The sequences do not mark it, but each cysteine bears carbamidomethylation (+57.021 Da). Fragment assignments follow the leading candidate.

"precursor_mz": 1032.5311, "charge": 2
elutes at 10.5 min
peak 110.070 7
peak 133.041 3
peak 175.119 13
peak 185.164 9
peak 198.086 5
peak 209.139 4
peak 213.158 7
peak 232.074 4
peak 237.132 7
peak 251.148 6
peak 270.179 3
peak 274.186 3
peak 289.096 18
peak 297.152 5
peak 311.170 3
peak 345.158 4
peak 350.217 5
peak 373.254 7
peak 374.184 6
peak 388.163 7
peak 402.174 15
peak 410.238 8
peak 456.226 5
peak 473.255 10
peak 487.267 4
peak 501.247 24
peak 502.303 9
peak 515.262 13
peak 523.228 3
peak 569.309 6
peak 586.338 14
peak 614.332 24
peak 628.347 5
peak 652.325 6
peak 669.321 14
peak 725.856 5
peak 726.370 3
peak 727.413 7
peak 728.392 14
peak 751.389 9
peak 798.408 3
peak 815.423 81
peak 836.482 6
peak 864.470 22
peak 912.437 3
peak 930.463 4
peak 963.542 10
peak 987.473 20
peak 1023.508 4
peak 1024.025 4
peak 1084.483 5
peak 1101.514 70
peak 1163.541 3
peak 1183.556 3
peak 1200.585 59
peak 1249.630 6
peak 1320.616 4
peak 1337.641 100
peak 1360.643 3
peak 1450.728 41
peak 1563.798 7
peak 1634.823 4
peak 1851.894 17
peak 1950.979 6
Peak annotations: 175.12 -> y1 +R, 274.19 -> y2 +V, 373.25 -> y3 +V, 502.30 -> y4 +E, 728.39 -> y6 +PE, 815.42 -> y7 +S, 930.46 -> y8 +D, 987.47 -> y9 +G, 1101.51 -> y10 +N, 1200.59 -> y11 +V, 1337.64 -> y12 +H, 669.32 -> y12++, 1450.73 -> y13 +I, 725.86 -> y13++, 1563.80 -> y14 +I, 1634.82 -> y15 +A, 1851.89 -> y17 +GC, 1950.98 -> y18 +V, 213.16 -> b2 +LV, 270.18 -> b3 +G, 501.25 -> b5 +CA, 614.33 -> b6 +I, 727.41 -> b7 +I, 864.47 -> b8 +H, 963.54 -> b9 +V, 1249.63 -> b12 +NGD, 798.41 -> y7-NH3, 912.44 -> y8-H2O, 1084.48 -> y10-NH3, 1183.56 -> y11-NH3, 1320.62 -> y12-NH3, 185.16 -> a2, 473.26 -> a5, 586.34 -> a6, 836.48 -> a8, 1023.51 -> precursor-H2O++, 1024.03 -> precursor-NH3++, 209.14 -> int. HV-CO, 232.07 -> int. CA, 237.13 -> int. HV, 251.15 -> int. IH, 289.10 -> int. GCA, 345.16 -> int. CAI, 350.22 -> int. IHV, 388.16 -> int. VGCA, 110.07 -> imm. H, 133.04 -> imm. C(cam)
Rank 1: LVGCAIIHVNGDSPEEVVR
Probability: 99%
Runners-up: n/a
Modified residues: only the fixed ones
Calculated mass: 2063.0470 Da
Precursor mass error: +0.3 ppm
Share of listed intensity explained: 88%
Backbone bonds with an ion: 17 of 18
Stretches of unproven order: P14-E15

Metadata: Cleavage enzyme: trypsin. Spectra from Orbitrap Fusion Lumos.